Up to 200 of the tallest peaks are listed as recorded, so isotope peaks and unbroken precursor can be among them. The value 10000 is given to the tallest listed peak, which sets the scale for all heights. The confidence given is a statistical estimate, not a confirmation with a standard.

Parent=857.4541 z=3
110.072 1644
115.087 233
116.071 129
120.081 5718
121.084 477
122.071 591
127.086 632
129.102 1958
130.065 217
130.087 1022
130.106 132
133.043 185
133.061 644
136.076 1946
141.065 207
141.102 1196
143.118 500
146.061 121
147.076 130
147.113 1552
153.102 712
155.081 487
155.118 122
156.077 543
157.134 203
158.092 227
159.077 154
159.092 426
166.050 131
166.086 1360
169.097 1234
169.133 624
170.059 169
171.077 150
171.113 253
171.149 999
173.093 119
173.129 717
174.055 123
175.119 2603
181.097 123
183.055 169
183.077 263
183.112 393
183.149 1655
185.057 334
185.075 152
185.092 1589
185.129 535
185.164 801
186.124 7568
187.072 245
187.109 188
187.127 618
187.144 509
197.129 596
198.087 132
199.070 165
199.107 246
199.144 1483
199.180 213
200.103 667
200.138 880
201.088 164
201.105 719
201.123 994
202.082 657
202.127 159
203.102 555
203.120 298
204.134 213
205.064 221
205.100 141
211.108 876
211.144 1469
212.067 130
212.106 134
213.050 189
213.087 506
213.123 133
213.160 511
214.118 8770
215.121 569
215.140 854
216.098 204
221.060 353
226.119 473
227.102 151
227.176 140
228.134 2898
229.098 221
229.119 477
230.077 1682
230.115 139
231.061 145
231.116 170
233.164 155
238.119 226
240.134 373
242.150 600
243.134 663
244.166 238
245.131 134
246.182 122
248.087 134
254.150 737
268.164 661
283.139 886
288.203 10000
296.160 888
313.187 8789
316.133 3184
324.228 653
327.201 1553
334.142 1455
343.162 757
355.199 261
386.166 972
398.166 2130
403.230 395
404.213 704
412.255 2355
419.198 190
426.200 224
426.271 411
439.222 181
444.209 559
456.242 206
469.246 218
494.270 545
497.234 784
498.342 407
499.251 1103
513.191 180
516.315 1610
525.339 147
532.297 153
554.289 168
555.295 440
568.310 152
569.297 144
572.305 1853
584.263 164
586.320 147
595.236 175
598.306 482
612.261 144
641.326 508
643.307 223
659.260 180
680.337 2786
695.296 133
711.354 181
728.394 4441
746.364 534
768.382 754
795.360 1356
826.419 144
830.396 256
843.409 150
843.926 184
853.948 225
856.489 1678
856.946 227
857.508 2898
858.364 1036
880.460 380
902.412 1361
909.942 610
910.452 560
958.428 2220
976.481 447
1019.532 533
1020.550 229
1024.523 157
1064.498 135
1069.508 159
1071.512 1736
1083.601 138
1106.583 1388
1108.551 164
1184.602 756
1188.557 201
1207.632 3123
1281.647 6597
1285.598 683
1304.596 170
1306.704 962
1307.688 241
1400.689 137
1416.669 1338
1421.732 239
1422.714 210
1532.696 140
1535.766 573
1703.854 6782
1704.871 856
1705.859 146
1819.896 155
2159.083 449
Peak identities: imm(Y) = 136.076, internal PA-CO = 141.102, y1-NH3 = 158.092, internal PA = 169.097, internal VV-CO = 171.149, internal VT-CO = 173.129, y1 = 175.119, internal VT-H2O = 183.112, internal DP-CO = 185.092, internal VI-CO = 185.164, a2 = 186.124, a2 isotope = 187.127, internal VV = 199.144, internal IN-CO = 200.138, internal VT = 201.123, internal ND-CO = 202.082, internal VT isotope = 202.127, internal DP = 213.087, internal VI = 213.160, b2 = 214.118, b2 isotope = 215.121, internal IN = 228.134, internal LD = 229.119, internal ND = 230.077, internal PAN = 283.139, y2 = 288.203, b3-NH3 = 296.160, b3 = 313.187, internal VIN = 327.201, internal NLD = 343.162, internal DPAN = 398.166, y3 = 403.230, b4 = 412.255, internal VVIN = 426.271, internal INLD = 456.242, internal PANDV = 497.234, y4 = 516.315, b5 = 525.339, y6 = 728.394, y13++ = 768.382, y15-NH3++ = 843.926, y16++ = 909.942, y9 = 1106.583, y10 = 1207.632, y11 = 1306.704, y12 = 1421.732, y13 = 1535.766, y15 = 1703.854, y15 isotope = 1704.871, y19 = 2159.083
Proposed peptides: {"NVVVINLDPANDVTSYKPDIDIR": 0.99}
Mods: none | Chemical formula: C113H184N30O38 | Theoretical neutral mass: 2569.3388 Da | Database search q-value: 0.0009 | Stretches of unproven order: N1-V2, N6-L7, P9-A10, S15-K17, P18-D19

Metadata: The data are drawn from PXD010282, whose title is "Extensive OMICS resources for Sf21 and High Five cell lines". The study covers Spodoptera frugiperda and Trichoplusia ni. Conditions of this sample: strain: Sf21; material: cells; extract: tryptic peptides, high pH reversed-phase prefractionated; method: MaxQuant Andromeda peak list, HCD FTMS. Proteins were cut into peptides with trypsin. Where isotope peaks gave a fragment's charge, it was converted to its singly charged m/z.